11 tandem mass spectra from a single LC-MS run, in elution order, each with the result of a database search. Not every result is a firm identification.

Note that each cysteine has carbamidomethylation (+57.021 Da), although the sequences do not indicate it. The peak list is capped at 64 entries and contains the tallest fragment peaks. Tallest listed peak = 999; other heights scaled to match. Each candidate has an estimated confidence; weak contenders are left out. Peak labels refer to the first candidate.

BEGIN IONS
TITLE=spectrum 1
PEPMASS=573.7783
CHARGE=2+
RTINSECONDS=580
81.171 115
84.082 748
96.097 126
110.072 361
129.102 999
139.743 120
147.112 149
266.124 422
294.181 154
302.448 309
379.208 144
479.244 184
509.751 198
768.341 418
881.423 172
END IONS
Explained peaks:
y1	147.11
y5	479.24
y7	768.34
y8	881.42
y9(2+)	509.75
b3	266.12
b4	379.21
y1-H2O	129.10
imm K-NH3	84.08
imm H	110.07
Match: AGHIAW[+31.9898]TSSGK
ID confidence: high, 85%
Calculated mass: 1145.5465 Da
Precursor error: -3.9 ppm
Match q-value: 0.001
Species: Homo sapiens

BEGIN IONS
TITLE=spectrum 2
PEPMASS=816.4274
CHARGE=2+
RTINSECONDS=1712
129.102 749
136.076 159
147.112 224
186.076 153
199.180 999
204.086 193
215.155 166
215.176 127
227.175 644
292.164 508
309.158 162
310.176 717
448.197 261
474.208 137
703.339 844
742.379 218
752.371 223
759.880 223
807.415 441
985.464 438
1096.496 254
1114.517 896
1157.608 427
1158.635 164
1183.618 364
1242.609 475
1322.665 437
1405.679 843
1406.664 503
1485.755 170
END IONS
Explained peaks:
y1	147.11
y2	310.18
y5	742.38
y7	985.46
y8	1114.52
y9	1242.61
y10	1405.68
y10(2+)	703.34
y11(2+)	759.88
b2	227.18
b10	1322.67
b11	1485.76
y1-H2O	129.10
y2-H2O	292.16
y8-H2O	1096.50
a2	199.18
prec-H2O(2+)	807.42
imm Y	136.08
Match: IIYKENERFQ[+0.9840]YK
ID confidence: high, 95%
Calculated mass: 1630.8355 Da
Precursor error: +2.9 ppm
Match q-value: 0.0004
Species: Homo sapiens

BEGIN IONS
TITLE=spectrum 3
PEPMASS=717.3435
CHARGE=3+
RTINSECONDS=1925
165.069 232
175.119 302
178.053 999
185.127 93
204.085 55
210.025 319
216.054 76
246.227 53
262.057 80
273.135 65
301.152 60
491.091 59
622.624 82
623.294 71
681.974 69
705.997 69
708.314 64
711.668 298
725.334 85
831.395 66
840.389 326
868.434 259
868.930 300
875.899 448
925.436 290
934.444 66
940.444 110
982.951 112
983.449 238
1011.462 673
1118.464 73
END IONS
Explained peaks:
y1	175.12
y12(2+)	725.33
y14(2+)	840.39
y15(2+)	875.90
y16(2+)	925.44
y17(2+)	982.95
y18(2+)	1011.46
b3	301.15
y14-H2O(2+)	831.40
prec-NH3(3+)	711.67
y17(2+) isotope	983.45
Match: KGN[+0.9840]VATEISTERDLGQCDR
ID confidence: high, 90%
Calculated mass: 2149.0070 Da
Precursor error: +0.8 ppm
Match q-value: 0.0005
Species: Homo sapiens

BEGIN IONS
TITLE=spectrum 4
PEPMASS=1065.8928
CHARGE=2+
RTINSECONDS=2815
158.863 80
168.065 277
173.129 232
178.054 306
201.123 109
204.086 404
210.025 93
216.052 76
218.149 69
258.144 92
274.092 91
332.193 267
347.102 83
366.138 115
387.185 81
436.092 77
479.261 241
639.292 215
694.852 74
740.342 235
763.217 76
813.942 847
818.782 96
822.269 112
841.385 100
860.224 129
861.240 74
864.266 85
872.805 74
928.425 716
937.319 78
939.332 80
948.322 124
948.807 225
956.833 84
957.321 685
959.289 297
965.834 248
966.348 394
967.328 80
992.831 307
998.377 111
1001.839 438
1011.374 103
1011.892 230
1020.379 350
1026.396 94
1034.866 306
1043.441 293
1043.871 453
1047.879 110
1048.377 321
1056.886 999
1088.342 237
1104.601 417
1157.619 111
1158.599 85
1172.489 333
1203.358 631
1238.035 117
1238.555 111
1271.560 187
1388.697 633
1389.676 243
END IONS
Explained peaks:
y2	218.15
y3	332.19
y4	479.26
y5	639.29
y6	740.34
y7	841.39
y8	928.43
y9	1043.44
y10	1172.49
y11	1271.56
y14(2+)	872.81
y15(2+)	937.32
y16(2+)	965.83
b2	201.12
b3	258.14
b4	387.19
b7	860.22
b8	959.29
b9	1088.34
b10	1203.36
y16-H2O(2+)	956.83
y16-NH3(2+)	957.32
a2	173.13
prec-H2O(2+)	1056.89
internal-GEC	347.10
Match: SLGECCDVEDSTTCFNAK plus a potassium ion in place of a proton (+37.956 Da), site not determined
ID confidence: high, 90%
Species: Homo sapiens

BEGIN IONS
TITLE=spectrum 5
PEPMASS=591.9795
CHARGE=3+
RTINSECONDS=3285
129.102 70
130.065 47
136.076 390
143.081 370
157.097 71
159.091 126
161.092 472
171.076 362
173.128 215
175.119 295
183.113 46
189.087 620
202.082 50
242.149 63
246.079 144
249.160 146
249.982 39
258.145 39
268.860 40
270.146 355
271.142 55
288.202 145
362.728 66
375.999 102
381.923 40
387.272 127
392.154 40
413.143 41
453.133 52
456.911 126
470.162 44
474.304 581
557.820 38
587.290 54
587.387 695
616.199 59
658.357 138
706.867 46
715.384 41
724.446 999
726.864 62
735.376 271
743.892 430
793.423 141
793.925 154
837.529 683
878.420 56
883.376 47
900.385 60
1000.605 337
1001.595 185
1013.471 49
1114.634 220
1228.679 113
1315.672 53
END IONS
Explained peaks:
y1	175.12
y2	288.20
y3	387.27
y4	474.30
y5	587.39
y6	724.45
y6(2+)	362.73
y7	837.53
y8	1000.61
y9	1114.63
y9(2+)	557.82
y10	1228.68
y11(2+)	658.36
y12(2+)	715.38
y13(2+)	743.89
y14(2+)	793.42
b2	189.09
y12-NH3(2+)	706.87
y13-NH3(2+)	735.38
b2-H2O	171.08
b3-H2O	270.15
a2	161.09
internal-VG-CO	129.10
internal-VG	157.10
internal-NS	202.08
internal-TVG	258.15
internal-VGN	271.14
internal-NNY	392.15
imm Y	136.08
y14(2+) isotope	793.93
Match: STVGNSNNYLHLSVLR
ID confidence: very high, 99%
Calculated mass: 1772.9169 Da
Precursor error: -0.2 ppm
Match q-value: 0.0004
Species: Homo sapiens

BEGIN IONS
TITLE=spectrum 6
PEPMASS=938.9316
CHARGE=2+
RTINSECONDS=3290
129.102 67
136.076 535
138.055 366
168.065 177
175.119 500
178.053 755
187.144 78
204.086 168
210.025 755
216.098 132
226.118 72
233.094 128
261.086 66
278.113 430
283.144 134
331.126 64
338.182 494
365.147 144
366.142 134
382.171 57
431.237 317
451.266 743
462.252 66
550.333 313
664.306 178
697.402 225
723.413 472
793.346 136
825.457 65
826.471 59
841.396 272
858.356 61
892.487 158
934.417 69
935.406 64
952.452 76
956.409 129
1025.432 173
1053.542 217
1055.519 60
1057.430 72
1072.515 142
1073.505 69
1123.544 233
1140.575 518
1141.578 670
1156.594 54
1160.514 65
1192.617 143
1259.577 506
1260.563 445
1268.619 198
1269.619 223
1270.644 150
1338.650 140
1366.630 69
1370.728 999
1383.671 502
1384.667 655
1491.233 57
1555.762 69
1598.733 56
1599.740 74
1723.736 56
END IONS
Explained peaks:
y1	175.12
y2	338.18
y3	451.27
y4	550.33
y5	697.40
y6	825.46
y8	1053.54
y9	1140.58
y10	1269.62
y11	1383.67
y13	1599.74
b2	278.11
b3	365.15
y9-NH3	1123.54
y11-NH3	1366.63
b2-NH3	261.09
internal-NSQ[+0.9840]	331.13
imm Y	136.08
y9 isotope	1141.58
y11 isotope	1384.67
Match: YNSQ[+0.9840]NQ[+0.9840]SNNQFVLYR
ID confidence: very low, 35%
Lower-ranked matches: YNSQNQ[+0.9840]SNNQFVLYR via the M+1 peak, very low, 35%; YNSQN[+0.9840]QSNNQFVLYR via the M+1 peak, very low, 15%; YNSQN[+0.9840]Q[+0.9840]SNNQFVLYR, very low, 10%
Species: Homo sapiens

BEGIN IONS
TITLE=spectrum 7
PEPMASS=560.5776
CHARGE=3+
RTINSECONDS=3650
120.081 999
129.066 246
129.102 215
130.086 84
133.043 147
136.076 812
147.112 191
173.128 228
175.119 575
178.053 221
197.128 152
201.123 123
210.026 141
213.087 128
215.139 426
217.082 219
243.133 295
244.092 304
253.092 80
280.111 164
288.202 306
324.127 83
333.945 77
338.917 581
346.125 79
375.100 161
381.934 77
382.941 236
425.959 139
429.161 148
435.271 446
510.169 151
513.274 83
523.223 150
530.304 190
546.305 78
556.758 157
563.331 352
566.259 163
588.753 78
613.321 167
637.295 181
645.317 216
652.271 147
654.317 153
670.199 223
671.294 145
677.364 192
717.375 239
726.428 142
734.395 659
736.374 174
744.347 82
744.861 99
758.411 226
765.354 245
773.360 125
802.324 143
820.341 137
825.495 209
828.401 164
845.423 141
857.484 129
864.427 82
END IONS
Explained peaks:
y1	175.12
y4	530.30
y9(2+)	588.75
b2	129.07
b3	244.09
y4-NH3	513.27
imm F	120.08
imm Y	136.08
Match: AGDFLEANYMNLQR with a potassium ion in place of a proton (+37.956 Da) (unlocalised)
ID confidence: very low, 30%

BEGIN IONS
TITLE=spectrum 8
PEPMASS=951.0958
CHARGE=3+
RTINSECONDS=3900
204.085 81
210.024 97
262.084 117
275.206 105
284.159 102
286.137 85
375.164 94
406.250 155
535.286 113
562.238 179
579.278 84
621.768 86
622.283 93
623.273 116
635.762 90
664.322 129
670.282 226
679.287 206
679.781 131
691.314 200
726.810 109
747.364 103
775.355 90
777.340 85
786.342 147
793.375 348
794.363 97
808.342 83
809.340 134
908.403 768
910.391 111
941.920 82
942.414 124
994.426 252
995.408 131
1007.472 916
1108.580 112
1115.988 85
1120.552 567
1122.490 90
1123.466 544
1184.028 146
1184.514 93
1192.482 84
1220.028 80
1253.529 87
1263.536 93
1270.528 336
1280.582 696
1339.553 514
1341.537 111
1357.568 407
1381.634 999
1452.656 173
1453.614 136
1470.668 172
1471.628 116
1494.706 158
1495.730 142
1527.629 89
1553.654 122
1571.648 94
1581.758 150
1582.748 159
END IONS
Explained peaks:
y2	275.21
y3	406.25
y4	535.29
y5	664.32
y6	793.38
y7	908.40
y8	1007.47
y9	1120.55
y10	1280.58
y11	1381.63
y11(2+)	691.31
y12	1494.71
y13	1581.76
b3	286.14
b6	623.27
b8	809.34
b10	994.43
b11	1123.47
b11(2+)	562.24
b12	1270.53
b12(2+)	635.76
b13	1357.57
b13(2+)	679.29
b14	1470.67
b15(2+)	786.34
y6-H2O	775.36
y10-NH3	1263.54
b12-NH3	1253.53
b13-H2O	1339.55
b13-H2O(2+)	670.28
b14-H2O	1452.66
b14-NH3	1453.61
b14-H2O(2+)	726.81
b15-H2O(2+)	777.34
internal-TC	262.08
y13 isotope	1582.75
Match: ADVQ[+0.9840]AHGEGQEFSITCLVDEEEMKK
ID confidence: low, 55%
Lower-ranked matches: ADVQAHGEGQ[+0.9840]EFSITCLVDEEEMKK, very low, 10%

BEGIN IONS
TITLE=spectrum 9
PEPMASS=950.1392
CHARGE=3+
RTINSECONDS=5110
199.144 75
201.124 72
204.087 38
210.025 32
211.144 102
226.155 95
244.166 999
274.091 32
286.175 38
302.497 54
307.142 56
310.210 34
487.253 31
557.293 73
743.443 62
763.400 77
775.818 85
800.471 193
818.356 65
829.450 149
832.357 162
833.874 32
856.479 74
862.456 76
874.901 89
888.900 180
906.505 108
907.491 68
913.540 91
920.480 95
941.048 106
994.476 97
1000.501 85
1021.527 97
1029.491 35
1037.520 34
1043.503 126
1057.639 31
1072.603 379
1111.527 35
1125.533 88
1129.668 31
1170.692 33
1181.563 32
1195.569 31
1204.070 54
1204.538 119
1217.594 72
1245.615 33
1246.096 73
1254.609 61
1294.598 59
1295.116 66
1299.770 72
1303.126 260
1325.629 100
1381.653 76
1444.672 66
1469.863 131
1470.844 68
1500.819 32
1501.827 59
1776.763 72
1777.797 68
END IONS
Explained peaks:
y2	244.17
y4	487.25
y6	763.40
y7	862.46
y9	1072.60
y22(2+)	1325.63
b2	199.14
b3	286.18
b13(2+)	775.82
b14(2+)	832.36
b15(2+)	888.90
b18(2+)	1043.50
b20(2+)	1181.56
b21(2+)	1245.62
b22(2+)	1303.13
y2-H2O	226.16
b22-NH3(2+)	1294.60
internal-PL	211.14
internal-PLV	310.21
Match: VVSMDENFHPLNELIPLVYIQDPK with a potassium ion in place of a proton (+37.956 Da); the site is not settled
ID confidence: low, 40%

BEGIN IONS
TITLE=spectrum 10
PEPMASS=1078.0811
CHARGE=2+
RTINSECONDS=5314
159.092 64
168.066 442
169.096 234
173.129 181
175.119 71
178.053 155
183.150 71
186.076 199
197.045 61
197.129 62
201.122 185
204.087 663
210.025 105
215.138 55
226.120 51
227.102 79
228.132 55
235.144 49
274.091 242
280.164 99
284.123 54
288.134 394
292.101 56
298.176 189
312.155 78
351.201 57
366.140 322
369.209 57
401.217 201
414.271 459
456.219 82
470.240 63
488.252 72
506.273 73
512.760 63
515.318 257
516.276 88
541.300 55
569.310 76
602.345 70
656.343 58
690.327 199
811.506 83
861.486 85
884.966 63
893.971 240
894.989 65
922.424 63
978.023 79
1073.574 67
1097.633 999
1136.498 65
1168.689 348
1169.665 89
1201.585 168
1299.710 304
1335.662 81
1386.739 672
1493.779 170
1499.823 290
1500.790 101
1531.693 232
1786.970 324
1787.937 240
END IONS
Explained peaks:
y4	414.27
y5	515.32
y10	1097.63
y12	1299.71
y13	1386.74
y14	1499.82
y16	1786.97
y16(2+)	893.97
y18(2+)	978.02
b2	201.12
b3	298.18
b4	369.21
b6	656.34
y16-H2O(2+)	884.97
b3-H2O	280.16
b4-H2O	351.20
a2	173.13
internal-PA	169.10
internal-PV	197.13
internal-IT	215.14
internal-PW[+3.9949]	288.13
internal-PW[+3.9949]L	401.22
internal-PVSW	470.24
internal-PW[+3.9949]LS	488.25
internal-PAPW[+3.9949]L	569.31
internal-PW[+3.9949]LSMA	690.33
imm W	159.09
Match: SLPAPW[+3.9949]LSMAPVSWITPGLK
ID confidence: high, 90%
Calculated mass: 2154.1547 Da
Precursor error: -3.3 ppm
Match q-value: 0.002
Species: Homo sapiens

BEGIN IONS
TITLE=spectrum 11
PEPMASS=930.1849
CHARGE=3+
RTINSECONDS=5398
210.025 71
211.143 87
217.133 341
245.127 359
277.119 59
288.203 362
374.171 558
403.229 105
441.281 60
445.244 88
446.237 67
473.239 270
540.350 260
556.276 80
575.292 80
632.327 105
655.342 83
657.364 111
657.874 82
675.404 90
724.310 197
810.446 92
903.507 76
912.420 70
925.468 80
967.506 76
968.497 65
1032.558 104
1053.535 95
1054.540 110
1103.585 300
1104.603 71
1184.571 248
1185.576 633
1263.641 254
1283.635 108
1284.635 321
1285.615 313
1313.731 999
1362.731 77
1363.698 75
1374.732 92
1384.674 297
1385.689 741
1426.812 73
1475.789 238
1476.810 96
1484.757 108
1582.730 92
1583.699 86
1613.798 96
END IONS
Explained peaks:
y6	675.40
y8	903.51
y9	1032.56
y10	1103.59
y12	1313.73
y12(2+)	657.36
y13	1426.81
b4	441.28
b5	540.35
b12	1263.64
b12(2+)	632.33
b13	1362.73
b14	1475.79
Match: LAQKVPTADLED[-18.0106]VLPLAEDITNILSK
ID confidence: very low, 15%
Lower-ranked matches: LAQKVPTAD[-18.0106]LEDVLPLAEDITNILSK, very low, 15%; LAQKVPT[-18.0106]ADLEDVLPLAEDITNILSK, very low, 10%

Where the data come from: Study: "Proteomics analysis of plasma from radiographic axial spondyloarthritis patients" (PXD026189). The sample was sourced from Homo sapiens. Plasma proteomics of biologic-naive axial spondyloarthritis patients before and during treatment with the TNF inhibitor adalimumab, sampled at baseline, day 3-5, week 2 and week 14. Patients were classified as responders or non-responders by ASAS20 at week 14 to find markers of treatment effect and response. The sample: material: depleted plasma; time: baseline; treatment: none (pre-treatment); clinical group: axial spondyloarthritis, responder. Digestion protease: trypsin. Acquired on Q Exactive HF.